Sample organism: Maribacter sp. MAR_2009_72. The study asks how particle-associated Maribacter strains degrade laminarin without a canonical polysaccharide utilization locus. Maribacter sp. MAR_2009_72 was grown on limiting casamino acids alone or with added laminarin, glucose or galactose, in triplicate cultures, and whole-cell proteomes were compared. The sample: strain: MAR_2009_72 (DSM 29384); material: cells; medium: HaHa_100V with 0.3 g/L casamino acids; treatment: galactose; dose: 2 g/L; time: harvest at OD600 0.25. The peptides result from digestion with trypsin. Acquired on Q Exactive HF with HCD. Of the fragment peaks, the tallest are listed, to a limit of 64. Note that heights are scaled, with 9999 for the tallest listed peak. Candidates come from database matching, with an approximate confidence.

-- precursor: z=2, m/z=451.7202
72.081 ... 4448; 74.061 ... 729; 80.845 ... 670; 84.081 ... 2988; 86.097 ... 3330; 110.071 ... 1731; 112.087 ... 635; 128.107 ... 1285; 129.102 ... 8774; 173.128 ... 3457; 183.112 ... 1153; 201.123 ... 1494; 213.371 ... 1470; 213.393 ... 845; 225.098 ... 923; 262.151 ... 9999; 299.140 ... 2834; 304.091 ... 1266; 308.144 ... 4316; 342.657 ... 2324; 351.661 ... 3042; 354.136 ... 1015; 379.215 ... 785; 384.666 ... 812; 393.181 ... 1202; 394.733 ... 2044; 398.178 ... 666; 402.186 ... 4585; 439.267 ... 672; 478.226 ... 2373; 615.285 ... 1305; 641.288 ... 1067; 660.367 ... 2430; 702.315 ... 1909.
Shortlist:
1. VTSHTDSR (near certain)
Formula: C35H59N13O15 | Calculated mass: 901.4254 Da | Intensity explained: 63% | Backbone bonds with an ion: 5 of 7 | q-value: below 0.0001 | Precursor neutral mass: 901.426 Da
Peak labels: 72.081 immonium V, 74.061 immonium T, 110.071 immonium H, 112.087 immonium R-NH3, 173.128 a2, 183.112 b2-H2O, 201.123 b2, 225.098 int SH, 262.151 y2, 299.140 y5-H2O 2+, 308.144 y5 2+, 342.657 y6-H2O 2+, 351.661 y6 2+, 393.181 y7-H2O 2+, 402.186 y7 2+, 478.226 y4, 615.285 y5, 641.288 b6, 702.315 y6